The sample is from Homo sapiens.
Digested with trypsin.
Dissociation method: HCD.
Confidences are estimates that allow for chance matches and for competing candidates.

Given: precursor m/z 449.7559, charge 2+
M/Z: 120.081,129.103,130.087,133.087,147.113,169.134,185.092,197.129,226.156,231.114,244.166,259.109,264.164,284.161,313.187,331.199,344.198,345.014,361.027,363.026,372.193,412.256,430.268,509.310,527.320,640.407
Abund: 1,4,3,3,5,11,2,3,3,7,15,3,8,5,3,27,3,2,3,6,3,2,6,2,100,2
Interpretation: (pyro)-QFLPVSPK
Confidence in the match: 0.99
PTMs: cyclisation to pyroglutamate on the N-terminus | Calculated mass: 897.4960 Da | Precursor mass error: +1.4 ppm | Bond coverage: 6 of 7 | Protein match: Ribosome assembly protein METTL17, mitochondrial (METTL17, Q9H7H0) | Protein positions: 249-256 | Species: Homo sapiens | Neutral mass: 897.497 Da | Order taken from the database: Q1-F2
What each peak is: 120.081 = immonium F; 129.103 = y1-H2O; 130.087 = y1-NH3; 147.113 = y1; 169.134 = int(PV-CO); 185.092 = int(SP); 197.129 = int(PV); 226.156 = y2-H2O; 231.114 = a2; 244.166 = y2; 259.109 = b2; 264.164 = y5++; 284.161 = int(PVS); 313.187 = y3-H2O; 331.199 = y3; 344.198 = a3; 372.193 = b3; 412.256 = y4-H2O; 430.268 = y4; 509.310 = y5-H2O; 527.320 = y5; 640.407 = y6